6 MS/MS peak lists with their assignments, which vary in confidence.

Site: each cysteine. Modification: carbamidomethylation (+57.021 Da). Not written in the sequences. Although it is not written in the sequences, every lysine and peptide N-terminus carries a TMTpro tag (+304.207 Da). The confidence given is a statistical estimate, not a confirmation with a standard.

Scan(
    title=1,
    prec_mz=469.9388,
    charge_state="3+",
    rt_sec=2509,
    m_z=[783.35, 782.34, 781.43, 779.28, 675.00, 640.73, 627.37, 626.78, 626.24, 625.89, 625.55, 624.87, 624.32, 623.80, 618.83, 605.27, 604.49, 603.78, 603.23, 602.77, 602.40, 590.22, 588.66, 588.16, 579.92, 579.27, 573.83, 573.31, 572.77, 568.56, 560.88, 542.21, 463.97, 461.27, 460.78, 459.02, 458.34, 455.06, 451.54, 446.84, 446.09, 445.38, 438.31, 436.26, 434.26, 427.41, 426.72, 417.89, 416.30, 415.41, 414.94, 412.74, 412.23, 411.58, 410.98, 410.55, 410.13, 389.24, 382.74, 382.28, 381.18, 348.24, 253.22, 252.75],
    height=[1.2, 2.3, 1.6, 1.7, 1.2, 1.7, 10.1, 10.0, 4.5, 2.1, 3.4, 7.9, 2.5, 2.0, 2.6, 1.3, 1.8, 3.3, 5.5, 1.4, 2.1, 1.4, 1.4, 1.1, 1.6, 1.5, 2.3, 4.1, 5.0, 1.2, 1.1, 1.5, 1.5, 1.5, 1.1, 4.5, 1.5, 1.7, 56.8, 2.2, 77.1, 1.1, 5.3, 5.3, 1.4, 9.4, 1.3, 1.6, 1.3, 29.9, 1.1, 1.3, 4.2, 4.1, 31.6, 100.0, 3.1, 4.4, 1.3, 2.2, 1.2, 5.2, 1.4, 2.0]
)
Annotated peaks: no assignments
Leading candidate: none found

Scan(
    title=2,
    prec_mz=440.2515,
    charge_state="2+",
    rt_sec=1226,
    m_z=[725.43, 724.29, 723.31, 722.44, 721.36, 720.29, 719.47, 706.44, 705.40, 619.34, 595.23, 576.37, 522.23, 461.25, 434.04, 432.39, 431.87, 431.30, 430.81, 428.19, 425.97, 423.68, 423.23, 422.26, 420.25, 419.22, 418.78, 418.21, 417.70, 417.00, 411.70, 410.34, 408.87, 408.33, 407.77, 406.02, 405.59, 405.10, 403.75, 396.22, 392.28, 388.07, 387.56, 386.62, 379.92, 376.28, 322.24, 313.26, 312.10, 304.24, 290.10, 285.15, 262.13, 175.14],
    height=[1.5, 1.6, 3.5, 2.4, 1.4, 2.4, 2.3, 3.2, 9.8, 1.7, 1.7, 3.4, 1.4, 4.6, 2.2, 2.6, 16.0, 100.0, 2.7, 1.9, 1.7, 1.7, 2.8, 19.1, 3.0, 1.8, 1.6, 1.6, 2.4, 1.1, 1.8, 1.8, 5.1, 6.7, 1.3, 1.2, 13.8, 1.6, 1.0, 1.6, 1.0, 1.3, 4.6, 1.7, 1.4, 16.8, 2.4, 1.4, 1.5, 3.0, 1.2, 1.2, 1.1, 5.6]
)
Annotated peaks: no assignments
Leading candidate: no peptide assigned

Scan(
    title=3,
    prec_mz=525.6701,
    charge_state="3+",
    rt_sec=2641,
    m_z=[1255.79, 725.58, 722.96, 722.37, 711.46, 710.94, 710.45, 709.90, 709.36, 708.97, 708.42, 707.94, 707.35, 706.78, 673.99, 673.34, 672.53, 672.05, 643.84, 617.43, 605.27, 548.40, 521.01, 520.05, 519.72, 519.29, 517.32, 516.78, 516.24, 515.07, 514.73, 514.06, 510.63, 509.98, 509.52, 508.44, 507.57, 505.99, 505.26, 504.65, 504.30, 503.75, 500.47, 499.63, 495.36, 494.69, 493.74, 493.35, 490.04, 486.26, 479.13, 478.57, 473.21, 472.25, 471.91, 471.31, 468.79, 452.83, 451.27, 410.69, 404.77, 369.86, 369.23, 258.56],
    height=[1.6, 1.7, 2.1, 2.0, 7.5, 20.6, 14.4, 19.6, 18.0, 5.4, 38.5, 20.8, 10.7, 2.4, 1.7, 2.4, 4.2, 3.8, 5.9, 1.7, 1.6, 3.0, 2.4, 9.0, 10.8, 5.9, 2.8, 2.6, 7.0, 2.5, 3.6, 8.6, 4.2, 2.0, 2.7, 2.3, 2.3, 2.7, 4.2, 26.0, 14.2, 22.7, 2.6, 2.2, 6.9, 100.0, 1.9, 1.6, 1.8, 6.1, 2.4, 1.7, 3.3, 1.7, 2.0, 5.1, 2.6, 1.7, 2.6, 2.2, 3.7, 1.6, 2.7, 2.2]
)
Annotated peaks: no assignments
Leading candidate: unidentified

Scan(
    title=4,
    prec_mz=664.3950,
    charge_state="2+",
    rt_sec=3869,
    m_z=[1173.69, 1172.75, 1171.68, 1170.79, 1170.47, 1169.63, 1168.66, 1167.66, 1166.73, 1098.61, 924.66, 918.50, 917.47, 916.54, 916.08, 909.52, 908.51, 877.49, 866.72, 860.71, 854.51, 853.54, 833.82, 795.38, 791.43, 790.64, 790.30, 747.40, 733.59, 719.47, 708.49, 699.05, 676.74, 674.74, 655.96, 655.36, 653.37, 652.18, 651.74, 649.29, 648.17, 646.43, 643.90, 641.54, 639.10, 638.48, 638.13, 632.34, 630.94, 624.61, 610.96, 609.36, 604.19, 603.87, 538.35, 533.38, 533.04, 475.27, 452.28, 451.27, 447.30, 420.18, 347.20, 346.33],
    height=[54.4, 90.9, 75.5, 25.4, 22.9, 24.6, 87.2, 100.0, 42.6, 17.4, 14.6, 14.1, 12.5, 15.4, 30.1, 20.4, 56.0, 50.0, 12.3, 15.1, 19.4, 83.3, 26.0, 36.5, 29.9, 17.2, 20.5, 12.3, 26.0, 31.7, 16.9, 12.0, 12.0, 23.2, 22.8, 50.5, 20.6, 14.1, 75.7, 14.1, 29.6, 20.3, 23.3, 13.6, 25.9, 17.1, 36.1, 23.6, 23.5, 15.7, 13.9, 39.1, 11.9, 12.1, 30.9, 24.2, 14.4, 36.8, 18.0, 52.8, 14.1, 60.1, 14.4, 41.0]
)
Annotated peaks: y1 451.27 | y1 M+1 452.28 | b2 533.38 | p-H2O++ 655.36 | y4 708.49 | b5-NH3 747.40 | y5 795.38 | b6 877.49
Leading candidate: NNSSGIK
P(correct): 25%
Runners-up: VNNSTGK (20%)

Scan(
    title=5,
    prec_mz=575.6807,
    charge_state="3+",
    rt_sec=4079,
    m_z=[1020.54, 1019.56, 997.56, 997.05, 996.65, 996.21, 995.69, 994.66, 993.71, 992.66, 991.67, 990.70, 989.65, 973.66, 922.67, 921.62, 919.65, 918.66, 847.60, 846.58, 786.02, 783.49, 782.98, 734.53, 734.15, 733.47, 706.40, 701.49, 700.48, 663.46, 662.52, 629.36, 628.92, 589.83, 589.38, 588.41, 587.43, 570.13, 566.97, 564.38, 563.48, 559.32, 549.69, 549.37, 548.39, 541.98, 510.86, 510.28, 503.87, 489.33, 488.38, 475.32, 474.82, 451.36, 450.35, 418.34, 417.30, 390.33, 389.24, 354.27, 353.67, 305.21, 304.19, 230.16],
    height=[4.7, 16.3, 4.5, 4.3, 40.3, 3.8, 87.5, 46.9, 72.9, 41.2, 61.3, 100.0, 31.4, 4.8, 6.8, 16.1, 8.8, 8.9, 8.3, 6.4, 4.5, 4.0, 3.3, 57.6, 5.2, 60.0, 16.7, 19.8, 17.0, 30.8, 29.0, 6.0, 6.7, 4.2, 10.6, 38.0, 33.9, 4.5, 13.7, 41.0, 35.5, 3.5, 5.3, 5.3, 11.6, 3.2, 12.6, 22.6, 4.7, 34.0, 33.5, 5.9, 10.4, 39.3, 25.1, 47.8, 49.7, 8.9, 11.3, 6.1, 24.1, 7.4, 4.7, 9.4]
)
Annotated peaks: no assignments
Leading candidate: no confident match

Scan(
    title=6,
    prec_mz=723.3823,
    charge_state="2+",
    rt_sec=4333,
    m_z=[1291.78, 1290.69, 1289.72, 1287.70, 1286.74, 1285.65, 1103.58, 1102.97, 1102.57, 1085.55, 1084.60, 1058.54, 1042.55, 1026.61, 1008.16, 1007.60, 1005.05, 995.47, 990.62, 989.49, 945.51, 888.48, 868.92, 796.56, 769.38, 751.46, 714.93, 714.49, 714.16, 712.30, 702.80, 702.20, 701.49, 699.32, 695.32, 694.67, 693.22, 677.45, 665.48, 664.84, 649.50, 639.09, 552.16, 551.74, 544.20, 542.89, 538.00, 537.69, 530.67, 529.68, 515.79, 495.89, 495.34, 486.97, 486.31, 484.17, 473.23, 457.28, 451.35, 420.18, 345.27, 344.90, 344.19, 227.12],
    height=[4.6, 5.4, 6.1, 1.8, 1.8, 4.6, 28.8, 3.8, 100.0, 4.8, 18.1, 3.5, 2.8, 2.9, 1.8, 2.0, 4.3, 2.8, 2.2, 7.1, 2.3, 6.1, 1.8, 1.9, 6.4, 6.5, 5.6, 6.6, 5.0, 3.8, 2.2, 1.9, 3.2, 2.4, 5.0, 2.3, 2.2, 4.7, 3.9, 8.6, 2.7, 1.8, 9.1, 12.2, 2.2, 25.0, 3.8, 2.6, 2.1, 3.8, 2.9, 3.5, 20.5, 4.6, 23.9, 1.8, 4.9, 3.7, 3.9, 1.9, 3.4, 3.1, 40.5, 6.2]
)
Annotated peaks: y3 344.19 | y4 457.28 | b6-H2O++ 486.31 | b6++ 495.34 | b7-H2O++ 542.89 | b7++ 551.74 | b9++ 664.84 | y6-H2O 677.45 | y6 695.32 | p-H2O++ 714.49 | b4 751.46 | b5 888.48 | b6 989.49 | b6 M+1 990.62 | b7-H2O 1084.60 | b7-H2O M+1 1085.55 | b7 1102.57
Leading candidate: SLMDHTIPEV
P(correct): 60%

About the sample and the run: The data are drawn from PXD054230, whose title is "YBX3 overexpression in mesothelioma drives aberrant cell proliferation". Sampled organism(s): Homo sapiens. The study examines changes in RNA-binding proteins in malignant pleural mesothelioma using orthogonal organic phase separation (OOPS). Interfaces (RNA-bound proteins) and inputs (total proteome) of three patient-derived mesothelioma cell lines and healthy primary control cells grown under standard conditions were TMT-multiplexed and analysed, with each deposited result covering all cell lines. Protein cleavage by trypsin. Instrument and fragmentation method: Orbitrap Fusion Lumos, CID. MS2 resolution: low (0.5 m/z tolerance).